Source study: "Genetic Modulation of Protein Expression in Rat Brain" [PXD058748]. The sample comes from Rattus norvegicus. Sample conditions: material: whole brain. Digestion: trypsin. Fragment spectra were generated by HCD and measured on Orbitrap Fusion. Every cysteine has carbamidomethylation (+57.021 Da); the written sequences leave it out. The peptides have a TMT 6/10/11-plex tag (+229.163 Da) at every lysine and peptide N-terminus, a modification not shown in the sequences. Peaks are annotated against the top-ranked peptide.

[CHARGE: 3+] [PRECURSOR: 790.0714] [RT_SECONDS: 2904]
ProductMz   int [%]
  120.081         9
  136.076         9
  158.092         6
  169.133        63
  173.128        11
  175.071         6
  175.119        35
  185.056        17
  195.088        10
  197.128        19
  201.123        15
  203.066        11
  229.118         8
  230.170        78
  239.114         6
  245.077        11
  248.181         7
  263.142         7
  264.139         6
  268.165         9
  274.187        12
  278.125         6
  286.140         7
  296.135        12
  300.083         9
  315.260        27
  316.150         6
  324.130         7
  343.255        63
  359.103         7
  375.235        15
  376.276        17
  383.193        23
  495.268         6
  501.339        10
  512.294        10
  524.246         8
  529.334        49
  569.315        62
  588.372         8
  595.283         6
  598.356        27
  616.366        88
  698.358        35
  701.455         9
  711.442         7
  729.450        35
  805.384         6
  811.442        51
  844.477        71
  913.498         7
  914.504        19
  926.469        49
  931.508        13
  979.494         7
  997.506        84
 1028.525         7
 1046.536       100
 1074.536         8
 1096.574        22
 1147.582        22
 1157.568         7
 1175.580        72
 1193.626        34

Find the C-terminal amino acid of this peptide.
Residue: arginine (R).

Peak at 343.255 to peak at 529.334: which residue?
The distance between the peaks is 186.079, which fits the residue mass of tryptophan (W), 186.079.

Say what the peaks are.
y1 at 175.119, y2 at 274.187, y3 at 375.235, y4 at 512.294, y5 at 569.315, y6 at 698.358, y7 at 811.442, y8 at 926.469, y9 at 997.506, y10 at 1096.574, y11 at 1193.626, b1 at 343.255, b2 at 529.334, b3 at 616.366, b4 at 729.450, b5 at 844.477, b6 at 931.508, b7 at 1046.536, b8 at 1175.580, y1-NH3 at 158.092, y4-NH3 at 495.268, y9-H2O at 979.494, b3-H2O at 598.356, b4-H2O at 711.442, b6-H2O at 913.498, b7-H2O at 1028.525, b8-H2O at 1157.568, a1 at 315.260, a2 at 501.339, a3 at 588.372, a4 at 701.455, a8 at 1147.582, int PV-CO at 169.133, int SL-CO at 173.128, int DS-CO at 175.071, int DS-H2O at 185.056, int GH at 195.088, int PV at 197.128, int SL at 201.123, int DS at 203.066, int LD at 229.118, int HT at 239.114, int DE at 245.077, int PVA at 268.165, int GHT-H2O at 278.125, int VAD at 286.140, int GHT at 296.135, int SLD at 316.150, int EGH at 324.130, int PVAD at 383.193, cleaved tag at 230.170

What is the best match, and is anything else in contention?
LWSLDSDEPVADIEGHTVR [almost certain]

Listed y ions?
y1, y2, y3, y4, y5, y6, y7, y8, y9, y10 and y11.

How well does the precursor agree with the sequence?
Referenced to the computed m/z of 790.0709, the error is +0.6 ppm.

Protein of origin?
U4/U6 small nuclear ribonucleoprotein Prp4 (Prpf4, D4A7J8), residues 306 to 324.

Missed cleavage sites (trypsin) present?
Zero missed sites.